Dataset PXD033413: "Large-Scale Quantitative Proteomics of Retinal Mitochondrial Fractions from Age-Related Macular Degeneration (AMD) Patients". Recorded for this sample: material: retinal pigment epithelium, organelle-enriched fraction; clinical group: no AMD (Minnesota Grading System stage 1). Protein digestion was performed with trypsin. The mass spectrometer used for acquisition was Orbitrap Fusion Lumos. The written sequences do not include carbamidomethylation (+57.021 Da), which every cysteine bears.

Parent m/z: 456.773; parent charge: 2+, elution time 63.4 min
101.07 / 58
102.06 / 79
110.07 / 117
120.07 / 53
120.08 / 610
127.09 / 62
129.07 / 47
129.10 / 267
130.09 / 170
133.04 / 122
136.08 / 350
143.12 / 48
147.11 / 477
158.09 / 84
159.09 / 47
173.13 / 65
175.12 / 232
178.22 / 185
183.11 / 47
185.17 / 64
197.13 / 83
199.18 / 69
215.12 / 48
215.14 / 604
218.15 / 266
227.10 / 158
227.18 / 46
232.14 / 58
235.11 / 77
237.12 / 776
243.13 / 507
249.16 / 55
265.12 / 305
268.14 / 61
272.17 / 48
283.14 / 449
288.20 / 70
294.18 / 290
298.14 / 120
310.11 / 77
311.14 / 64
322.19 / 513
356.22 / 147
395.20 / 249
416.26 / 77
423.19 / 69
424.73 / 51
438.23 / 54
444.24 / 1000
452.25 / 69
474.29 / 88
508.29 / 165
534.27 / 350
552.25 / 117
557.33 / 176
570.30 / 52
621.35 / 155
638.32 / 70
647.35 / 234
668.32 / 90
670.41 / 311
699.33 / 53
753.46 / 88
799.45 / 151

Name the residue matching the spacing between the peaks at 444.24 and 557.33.
Observed 113.09, residue mass 113.08, matched to leucine or isoleucine (L/I).

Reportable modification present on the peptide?
No modifications to list.

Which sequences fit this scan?
LELIPEAK
Match confidence: confident

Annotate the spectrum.
102.06,Imm-E
129.10,y1-H2O+
130.09,y1-NH3+
147.11,y1+
215.14,a2+
218.15,y2+
243.13,b2+
298.14,internal PEA
356.22,b3+
444.24,y4+
557.33,y5+
670.41,y6+
799.45,y7+

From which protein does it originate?
Volume-regulated anion channel subunit LRRC8D (LRRC8D, Q7L1W4), residues 497 to 504.